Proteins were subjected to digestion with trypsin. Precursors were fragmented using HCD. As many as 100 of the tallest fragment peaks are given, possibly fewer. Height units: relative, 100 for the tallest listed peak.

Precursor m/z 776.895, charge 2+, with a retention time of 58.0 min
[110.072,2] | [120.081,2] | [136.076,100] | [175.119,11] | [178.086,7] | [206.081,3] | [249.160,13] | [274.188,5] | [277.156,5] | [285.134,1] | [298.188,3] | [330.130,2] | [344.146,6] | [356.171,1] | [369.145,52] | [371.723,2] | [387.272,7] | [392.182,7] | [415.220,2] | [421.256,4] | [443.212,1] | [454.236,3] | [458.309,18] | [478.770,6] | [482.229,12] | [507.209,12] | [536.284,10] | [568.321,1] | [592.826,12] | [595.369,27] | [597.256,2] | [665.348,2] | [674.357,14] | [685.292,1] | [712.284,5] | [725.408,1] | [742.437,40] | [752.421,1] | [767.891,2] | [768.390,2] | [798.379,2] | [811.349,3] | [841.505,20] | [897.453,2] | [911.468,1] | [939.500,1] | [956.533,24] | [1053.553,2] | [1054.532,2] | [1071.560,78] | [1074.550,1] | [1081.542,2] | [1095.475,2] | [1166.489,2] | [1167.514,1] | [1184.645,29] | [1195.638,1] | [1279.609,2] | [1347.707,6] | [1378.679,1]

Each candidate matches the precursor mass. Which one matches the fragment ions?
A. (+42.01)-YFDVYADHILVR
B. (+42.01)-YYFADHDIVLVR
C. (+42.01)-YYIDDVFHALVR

Option C, (+42.01)-YYIDDVFHALVR.

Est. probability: 0.99
Fragment assignments: y1 = 175.119 | y2 = 274.188 | y3 = 387.272 | y4 = 458.309 | y5 = 595.369 | y6 = 742.437 | y6^2 = 371.723 | y7 = 841.505 | y7^2 = 421.256 | y8 = 956.533 | y8^2 = 478.770 | y9 = 1071.560 | y9^2 = 536.284 | y10 = 1184.645 | y10^2 = 592.826 | y11 = 1347.707 | y11^2 = 674.357 | b1 = 206.081 | b2 = 369.145 | b3 = 482.229 | b4 = 597.256 | b5 = 712.284 | b6 = 811.349 | b8 = 1095.475 | b10 = 1279.609 | b11 = 1378.679 | y6-NH3 = 725.408 | y8-NH3 = 939.500 | y9-H2O = 1053.553 | y9-NH3 = 1054.532 | y11-H2O^2 = 665.348 | a1 = 178.086 | a3 = 454.236 | p-H2O^2 = 767.891 | internal YI-CO = 249.160 | internal YI = 277.156 | internal FH = 285.134 | internal DDV = 330.130 | internal IDD = 344.146 | internal FHA = 356.171 | internal YID = 392.182 | internal IDDV = 443.212 | internal YIDD = 507.209 | immonium H = 110.072 | immonium F = 120.081 | immonium Y = 136.076 | p-H2O^2 isotope = 768.390